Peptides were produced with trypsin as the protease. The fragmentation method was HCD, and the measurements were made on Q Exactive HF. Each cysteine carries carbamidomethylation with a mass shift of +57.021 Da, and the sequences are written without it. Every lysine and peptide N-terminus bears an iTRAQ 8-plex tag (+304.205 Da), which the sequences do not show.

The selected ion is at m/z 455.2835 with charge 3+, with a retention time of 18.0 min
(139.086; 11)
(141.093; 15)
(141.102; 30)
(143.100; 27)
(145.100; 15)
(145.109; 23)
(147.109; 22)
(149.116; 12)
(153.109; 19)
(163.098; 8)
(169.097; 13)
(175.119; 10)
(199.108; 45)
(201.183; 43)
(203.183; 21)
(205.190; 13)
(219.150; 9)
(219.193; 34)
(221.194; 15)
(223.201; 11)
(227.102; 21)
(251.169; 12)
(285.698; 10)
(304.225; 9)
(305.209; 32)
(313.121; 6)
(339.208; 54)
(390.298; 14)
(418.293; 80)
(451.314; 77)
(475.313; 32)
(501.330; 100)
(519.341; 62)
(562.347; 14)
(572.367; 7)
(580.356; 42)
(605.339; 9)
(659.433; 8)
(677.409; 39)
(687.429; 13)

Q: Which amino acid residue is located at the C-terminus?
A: Residue: lysine (K).

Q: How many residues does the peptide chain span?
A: Its length is 7 residues.

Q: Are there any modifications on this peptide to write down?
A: None.

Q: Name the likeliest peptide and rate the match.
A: LTPAPEK, almost certain

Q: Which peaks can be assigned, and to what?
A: 501.330 b2-H2O | 418.293 b1 | 451.314 y1 | 519.341 b2 | 339.208 y3++ | 199.108 int(TP) | 580.356 y2 | 677.409 y3 | 305.209 whole tag | 141.102 int(PA-CO) | 227.102 int(PE) | 390.298 a1 | 562.347 y2-H2O | 687.429 b4 | 169.097 int(PA) | 659.433 a4

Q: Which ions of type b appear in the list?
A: b1, b2 and b4.

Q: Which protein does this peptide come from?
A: Uncharacterized protein (MAE_45800, B0JUF4), residues 113 to 119.

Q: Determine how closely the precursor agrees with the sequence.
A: Referenced to the computed m/z of 455.2850, the error is -3.3 ppm.

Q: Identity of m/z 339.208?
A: That peak, m/z 339.208, is y3++: the last 3 residues (PEK), charge 2+.